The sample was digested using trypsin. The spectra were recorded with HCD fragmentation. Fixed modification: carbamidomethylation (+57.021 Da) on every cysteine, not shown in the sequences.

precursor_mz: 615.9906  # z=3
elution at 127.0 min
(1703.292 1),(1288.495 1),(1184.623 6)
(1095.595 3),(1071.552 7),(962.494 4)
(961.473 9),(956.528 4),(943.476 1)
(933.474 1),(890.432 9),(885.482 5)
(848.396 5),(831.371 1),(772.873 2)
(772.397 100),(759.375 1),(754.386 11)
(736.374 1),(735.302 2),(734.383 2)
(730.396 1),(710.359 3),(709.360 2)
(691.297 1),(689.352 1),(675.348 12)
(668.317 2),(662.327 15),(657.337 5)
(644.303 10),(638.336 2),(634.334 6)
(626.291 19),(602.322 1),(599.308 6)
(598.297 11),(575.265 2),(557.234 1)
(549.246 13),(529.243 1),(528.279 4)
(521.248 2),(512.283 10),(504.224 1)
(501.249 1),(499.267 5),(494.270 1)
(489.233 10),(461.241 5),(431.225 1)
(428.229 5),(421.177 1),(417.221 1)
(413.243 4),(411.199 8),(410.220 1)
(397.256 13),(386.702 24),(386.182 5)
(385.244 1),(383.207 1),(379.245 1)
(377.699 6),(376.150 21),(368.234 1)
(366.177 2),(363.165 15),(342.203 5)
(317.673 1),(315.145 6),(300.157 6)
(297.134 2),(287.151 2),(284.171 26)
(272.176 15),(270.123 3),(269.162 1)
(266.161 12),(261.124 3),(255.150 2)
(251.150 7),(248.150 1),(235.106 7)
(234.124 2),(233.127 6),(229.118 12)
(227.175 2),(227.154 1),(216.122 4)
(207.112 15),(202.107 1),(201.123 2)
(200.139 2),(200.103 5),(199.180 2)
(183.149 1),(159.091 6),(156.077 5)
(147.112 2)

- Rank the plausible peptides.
  * YAQWILDAIPYDLHK, probability 0.99

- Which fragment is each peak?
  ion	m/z
y6+	772.397
y2+	284.171
y6++	386.702
internal PYD	376.150
internal PYDLH	626.291
b3+	363.165
b5+	662.327
a2+	207.112
b4+	549.246
y3+	397.256
y5+	675.348
y2-H2O+	266.161
internal LD	229.118
y6-H2O+	754.386
internal IPYD	489.233
y4+	512.283
b7+	890.432
b8+	961.473
internal LH	251.150
b2+	235.106
y9+	1071.552
internal PY-CO	233.127
y10+	1184.623
internal LDA	300.157
a5+	634.334
immonium W	159.091
internal QW	315.145
y6-H2O++	377.699
y7+	885.482
internal AQ	200.103
internal ILD	342.203
y5-H2O+	657.337
internal AQW	386.182
internal QWI	428.229
internal AQWI	499.267
internal WILD	528.279
y8+	956.528
internal PY	261.124
y1+	147.112
a4+	521.248
internal DLH	366.177
internal QW-CO	287.151
internal IL	227.175
internal LD-CO	201.123
internal IL-CO	199.180
y4-H2O+	494.270
y3-H2O+	379.245
b8-H2O+	943.476
internal YDLH	529.243